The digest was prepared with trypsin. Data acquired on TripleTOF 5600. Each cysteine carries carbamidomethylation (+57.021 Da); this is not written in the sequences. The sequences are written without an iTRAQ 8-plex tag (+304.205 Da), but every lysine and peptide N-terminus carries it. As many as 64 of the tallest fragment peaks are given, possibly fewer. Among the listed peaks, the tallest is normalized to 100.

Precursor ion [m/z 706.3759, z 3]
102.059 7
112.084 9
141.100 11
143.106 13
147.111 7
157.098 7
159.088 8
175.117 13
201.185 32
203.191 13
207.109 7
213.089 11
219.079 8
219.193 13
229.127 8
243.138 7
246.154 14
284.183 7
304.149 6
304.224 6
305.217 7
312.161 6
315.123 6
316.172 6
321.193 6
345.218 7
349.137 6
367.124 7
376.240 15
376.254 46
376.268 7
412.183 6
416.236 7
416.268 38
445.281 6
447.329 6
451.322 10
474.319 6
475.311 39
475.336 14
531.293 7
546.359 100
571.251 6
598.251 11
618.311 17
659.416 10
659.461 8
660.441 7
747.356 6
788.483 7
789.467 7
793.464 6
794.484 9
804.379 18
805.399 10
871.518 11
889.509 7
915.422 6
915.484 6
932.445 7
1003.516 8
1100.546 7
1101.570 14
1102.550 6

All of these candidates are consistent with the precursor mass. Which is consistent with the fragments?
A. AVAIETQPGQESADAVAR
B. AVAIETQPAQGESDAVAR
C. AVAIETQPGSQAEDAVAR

AVAIETQPAQGESDAVAR, candidate B.

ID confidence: 99%
Ions assigned: 175.12 y1, 229.13 y2-NH3, 246.15 y2, 345.22 y3, 376.25 b1, 416.27 y4, 447.33 a2, 475.31 b2, 531.29 y5, 546.36 b3, 618.31 y6, 747.36 y7, 788.48 b5, 804.38 y8, 871.52 b6-H2O, 915.42 y9-NH3, 932.45 y9, 1100.55 y11